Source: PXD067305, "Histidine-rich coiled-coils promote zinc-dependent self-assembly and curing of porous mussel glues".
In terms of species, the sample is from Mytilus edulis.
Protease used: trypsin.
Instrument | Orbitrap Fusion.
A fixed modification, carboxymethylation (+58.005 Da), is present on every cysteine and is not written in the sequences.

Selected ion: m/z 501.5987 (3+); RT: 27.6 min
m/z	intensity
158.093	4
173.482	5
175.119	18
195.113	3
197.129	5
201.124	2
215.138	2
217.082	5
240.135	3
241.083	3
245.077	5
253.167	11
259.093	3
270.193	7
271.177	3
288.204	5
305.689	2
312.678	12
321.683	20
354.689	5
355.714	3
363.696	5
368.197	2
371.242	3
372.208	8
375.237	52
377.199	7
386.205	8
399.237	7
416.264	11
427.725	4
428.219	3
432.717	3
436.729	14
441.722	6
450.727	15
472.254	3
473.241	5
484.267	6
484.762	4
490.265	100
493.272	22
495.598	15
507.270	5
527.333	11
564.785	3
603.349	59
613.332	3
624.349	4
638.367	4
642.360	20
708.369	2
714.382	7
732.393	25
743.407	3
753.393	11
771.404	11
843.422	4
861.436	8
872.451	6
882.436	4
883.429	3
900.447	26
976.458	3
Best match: LREKDEEIDSIR (confidence 99%)
Mods: none; Elemental formula: C62H107N19O24; Precursor error: +0.4 ppm; Explained intensity: 81%; Taxon: Mytilus edulis; Neutral mass: 1501.774 Da
Matched peaks:
mz,ion
175.119,y1
288.204,y2
375.237,y3
490.265,y4
603.349,y5
732.393,y6
861.436,y7
976.458,y8
270.193,b2
399.237,b3
527.333,b4
642.360,b5
321.683,b5++
771.404,b6
386.205,b6++
900.447,b7
450.727,b7++
507.270,b8++
564.785,b9++
158.093,y1-NH3
271.177,y2-NH3
472.254,y4-H2O
473.241,y4-NH3
714.382,y6-H2O
843.422,y7-H2O
253.167,b2-NH3
624.349,b5-H2O
312.678,b5-H2O++
753.393,b6-H2O
377.199,b6-H2O++
882.436,b7-H2O
441.722,b7-H2O++
371.242,a3
743.407,a6
872.451,a7
495.598,precursor-H2O+++
201.124,internal SI
217.082,internal DE-CO
241.083,internal EE-H2O
245.077,internal DE
259.093,internal EE